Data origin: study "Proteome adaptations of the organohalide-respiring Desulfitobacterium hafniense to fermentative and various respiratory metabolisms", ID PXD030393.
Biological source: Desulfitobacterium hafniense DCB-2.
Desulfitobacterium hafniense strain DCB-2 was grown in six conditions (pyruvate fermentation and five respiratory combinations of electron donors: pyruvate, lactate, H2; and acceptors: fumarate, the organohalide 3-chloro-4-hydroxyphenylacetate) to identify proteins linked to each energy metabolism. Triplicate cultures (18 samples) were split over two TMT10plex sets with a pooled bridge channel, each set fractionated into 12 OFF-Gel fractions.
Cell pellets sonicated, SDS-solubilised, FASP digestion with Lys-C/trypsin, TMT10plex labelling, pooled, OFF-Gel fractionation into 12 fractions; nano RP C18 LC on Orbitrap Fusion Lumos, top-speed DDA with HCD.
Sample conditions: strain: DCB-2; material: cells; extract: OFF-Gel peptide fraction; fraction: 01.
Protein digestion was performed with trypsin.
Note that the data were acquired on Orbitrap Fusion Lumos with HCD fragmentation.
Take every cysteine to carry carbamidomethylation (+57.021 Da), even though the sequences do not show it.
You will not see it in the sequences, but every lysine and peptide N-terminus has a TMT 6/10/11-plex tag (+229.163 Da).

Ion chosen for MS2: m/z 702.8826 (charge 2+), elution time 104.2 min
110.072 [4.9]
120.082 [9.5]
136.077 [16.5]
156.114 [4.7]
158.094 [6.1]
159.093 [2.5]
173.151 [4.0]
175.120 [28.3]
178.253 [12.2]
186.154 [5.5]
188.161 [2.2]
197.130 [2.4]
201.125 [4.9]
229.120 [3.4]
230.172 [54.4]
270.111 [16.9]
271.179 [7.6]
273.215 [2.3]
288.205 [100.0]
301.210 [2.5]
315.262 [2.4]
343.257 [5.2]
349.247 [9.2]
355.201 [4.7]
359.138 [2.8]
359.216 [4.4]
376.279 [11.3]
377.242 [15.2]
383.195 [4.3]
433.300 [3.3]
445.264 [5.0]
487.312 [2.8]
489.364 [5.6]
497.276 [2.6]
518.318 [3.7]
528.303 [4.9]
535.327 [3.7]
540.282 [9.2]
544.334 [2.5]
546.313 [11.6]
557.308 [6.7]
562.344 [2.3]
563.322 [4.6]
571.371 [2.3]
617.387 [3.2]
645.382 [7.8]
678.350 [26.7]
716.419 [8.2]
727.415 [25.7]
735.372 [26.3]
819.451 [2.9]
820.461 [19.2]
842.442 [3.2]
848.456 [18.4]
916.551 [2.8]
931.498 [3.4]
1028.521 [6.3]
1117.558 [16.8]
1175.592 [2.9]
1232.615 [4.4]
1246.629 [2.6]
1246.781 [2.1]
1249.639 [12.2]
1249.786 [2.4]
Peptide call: FWDGLPGDIR
Confidence: very strong, 99%
PTMs: only the fixed ones
Monoisotopic mass: 1403.7400 Da
Intensity explained: 70%
Bonds covered: 7 of 9
Protein match: TRAP dicarboxylate transporter, DctP subunit (Dhaf_1067, B8FZQ3)
Position in protein: 272-281
Species: Desulfitobacterium hafniense
Neutral mass: 1403.751 Da
Annotation: 175.120 = y1+ | 288.205 = y2+ | 557.308 = y5+ | 727.415 = y7+ | 842.442 = y8+ | 1028.521 = y9+ | 377.242 = b1+ | 563.322 = b2+ | 678.350 = b3+ | 735.372 = b4+ | 848.456 = b5+ | 1117.558 = b8+ | 158.094 = y1-NH3+ | 271.179 = y2-NH3+ | 540.282 = y5-NH3+ | 349.247 = a1+ | 535.327 = a2+ | 820.461 = a5+ | 201.125 = int DI-CO | 229.120 = int DI | 270.111 = int PGD | 359.138 = int WDG | 383.195 = int DGLP | 120.082 = Imm-F | 159.093 = Imm-W | 230.172 = tag ion